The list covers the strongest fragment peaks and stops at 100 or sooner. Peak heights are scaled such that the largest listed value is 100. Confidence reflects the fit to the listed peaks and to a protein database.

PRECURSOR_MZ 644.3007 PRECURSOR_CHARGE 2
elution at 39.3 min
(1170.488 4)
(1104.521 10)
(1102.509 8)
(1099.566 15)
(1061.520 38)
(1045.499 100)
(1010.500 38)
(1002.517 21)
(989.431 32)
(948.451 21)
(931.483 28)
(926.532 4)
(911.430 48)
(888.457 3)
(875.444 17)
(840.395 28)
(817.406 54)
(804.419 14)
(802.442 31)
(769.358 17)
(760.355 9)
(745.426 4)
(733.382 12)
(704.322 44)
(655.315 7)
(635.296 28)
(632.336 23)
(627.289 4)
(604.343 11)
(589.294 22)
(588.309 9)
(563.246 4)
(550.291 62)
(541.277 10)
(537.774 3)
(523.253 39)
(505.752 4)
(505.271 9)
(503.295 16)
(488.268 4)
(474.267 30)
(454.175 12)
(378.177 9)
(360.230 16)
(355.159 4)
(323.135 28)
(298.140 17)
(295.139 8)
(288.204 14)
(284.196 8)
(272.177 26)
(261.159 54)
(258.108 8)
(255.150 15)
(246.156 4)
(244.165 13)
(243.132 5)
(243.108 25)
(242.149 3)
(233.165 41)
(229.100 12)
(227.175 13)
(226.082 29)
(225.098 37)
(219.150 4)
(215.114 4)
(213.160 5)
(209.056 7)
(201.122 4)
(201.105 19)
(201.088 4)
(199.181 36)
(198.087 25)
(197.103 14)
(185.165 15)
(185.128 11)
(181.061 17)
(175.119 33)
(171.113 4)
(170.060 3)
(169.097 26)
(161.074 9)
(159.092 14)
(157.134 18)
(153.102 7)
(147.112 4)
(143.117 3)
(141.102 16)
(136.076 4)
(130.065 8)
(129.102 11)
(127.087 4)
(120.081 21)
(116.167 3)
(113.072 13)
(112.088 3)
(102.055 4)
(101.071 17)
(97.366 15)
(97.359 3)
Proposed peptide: QNPMLDDGELR
Reliability: 99%
Formula: C52H86N16O20S
Error: -4.4 ppm
Intensity explained: 32%
Source protein: histidine kinase (Pden_4128, A1B9J8)
Measured neutral mass: 1286.587 Da
Fragment matches:
a(1)	101.071
immonium E	102.055
immonium R-NH3	112.088
y(1)	175.119
a(2)	215.114
b(2)-H2O	225.098
b(2)-NH3	226.082
b(2)	243.108
y(2)	288.204
b(3)-NH3	323.135
b(4)-NH3	454.175
y(4)	474.267
y(9)++	523.253
y(5)	589.294
prec-H2O++	635.296
y(6)	704.322
y(7)	817.406
y(8)	948.451
y(9)	1045.499
Likely interfering peptide: LLGEAAEVSGSVR (2+, m/z 644.35): b(2) 227.175, b(3) 284.196, y(5) 505.271, y(6) 604.343, y(7) 733.382, y(8) 804.419, y(11) 1061.520

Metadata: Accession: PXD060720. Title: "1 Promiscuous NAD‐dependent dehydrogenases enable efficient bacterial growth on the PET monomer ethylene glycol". In terms of species, the sample is from Paracoccus denitrificans SD1. Experimental condition: material: cells. The protein sample was treated with trypsin for digestion. Note that the data were acquired on Orbitrap Exploris 480 with HCD fragmentation.